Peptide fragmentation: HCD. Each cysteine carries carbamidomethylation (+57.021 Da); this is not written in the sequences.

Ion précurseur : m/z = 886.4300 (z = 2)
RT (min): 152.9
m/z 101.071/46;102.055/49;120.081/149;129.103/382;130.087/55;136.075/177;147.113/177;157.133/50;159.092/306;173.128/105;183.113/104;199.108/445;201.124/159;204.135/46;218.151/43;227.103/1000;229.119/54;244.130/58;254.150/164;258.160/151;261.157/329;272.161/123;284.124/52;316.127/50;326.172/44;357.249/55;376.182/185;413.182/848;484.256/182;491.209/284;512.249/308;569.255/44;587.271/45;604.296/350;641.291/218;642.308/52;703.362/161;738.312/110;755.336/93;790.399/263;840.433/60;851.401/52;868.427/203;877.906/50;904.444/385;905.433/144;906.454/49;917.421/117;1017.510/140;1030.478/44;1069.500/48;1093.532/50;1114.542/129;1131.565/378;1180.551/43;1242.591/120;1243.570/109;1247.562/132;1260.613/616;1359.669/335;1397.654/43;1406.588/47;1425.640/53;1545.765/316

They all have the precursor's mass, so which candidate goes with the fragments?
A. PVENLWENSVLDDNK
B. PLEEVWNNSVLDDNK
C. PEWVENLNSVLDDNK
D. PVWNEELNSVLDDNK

The answer is PEWVENLNSVLDDNK, option C. Totals of matched b and y ions: 11 for A, 10 for B, 20 for C and 12 for D.

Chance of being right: 99%
Peak identities:
- 102.06: imm E
- 129.10: y1-H2O
- 130.09: y1-NH3
- 147.11: y1
- 159.09: imm W
- 199.11: a2
- 201.12: int. VE-CO
- 227.10: b2
- 229.12: int. VE
- 244.13: y2-NH3
- 261.16: y2
- 316.13: int. EW
- 376.18: y3
- 413.18: b3
- 484.26: a4
- 491.21: y4
- 512.25: b4
- 587.27: y5-NH3
- 604.30: y5
- 641.29: b5
- 703.36: y6
- 738.31: b6-NH3
- 755.34: b6
- 790.40: y7
- 851.40: b7-NH3
- 868.43: b7
- 877.91: parent-NH3²⁺
- 904.44: y8
- 1017.51: y9
- 1069.50: b9
- 1114.54: y10-NH3
- 1131.57: y10
- 1242.59: y11-H2O
- 1243.57: y11-NH3
- 1260.61: y11
- 1359.67: y12
- 1545.77: y13